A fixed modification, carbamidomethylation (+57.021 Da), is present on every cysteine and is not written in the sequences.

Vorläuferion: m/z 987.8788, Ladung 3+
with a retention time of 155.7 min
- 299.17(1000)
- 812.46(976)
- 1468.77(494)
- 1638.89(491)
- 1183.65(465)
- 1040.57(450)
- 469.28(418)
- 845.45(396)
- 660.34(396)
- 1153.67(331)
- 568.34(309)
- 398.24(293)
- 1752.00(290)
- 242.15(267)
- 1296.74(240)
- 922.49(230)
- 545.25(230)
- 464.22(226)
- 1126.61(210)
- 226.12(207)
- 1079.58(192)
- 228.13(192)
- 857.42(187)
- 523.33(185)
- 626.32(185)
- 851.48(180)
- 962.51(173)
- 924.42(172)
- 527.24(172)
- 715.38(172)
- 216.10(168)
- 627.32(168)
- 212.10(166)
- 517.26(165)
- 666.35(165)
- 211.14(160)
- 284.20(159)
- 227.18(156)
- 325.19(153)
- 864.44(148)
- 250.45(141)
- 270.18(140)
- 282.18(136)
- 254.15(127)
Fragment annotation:
464.22 y4+
660.34 y6+ +PV
845.45 y8+ +GK
1183.65 y12+
1296.74 y13+ +I
1468.77 y15+ +GD
1638.89 y17+ +GL
299.17 b3+ +ANL
398.24 b4+ +V
469.28 b5+ +A
568.34 b6+ +V
1040.57 b11+
922.49 b10-NH3+
211.14 internal PL
216.10 internal TN
228.13 internal NL
242.15 internal LAG
270.18 internal VAV
Proposed peptides:
1) ANLVAVVTNGTAVLGLGDIGPLAGKPVMEGK (0.90)
Mods: none
Theoretical neutral mass: 2960.6369 Da
Precursor error: -7.5 ppm
Matched intensity: 53%
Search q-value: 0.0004
Protein: NADP-dependent fused malic enzyme oxidoreductase phosphotransacetylase (maeB, Q1LQ12)
Location: 80-110
Observed mass: 2960.615 Da

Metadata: Origin (species): Cupriavidus metallidurans CH34. Sample details: medium: Tris-buffered mineral salt medium with sodium gluconate. Protease: trypsin. The instrument in this experiment was Orbitrap Exploris 480; ions were fragmented by HCD.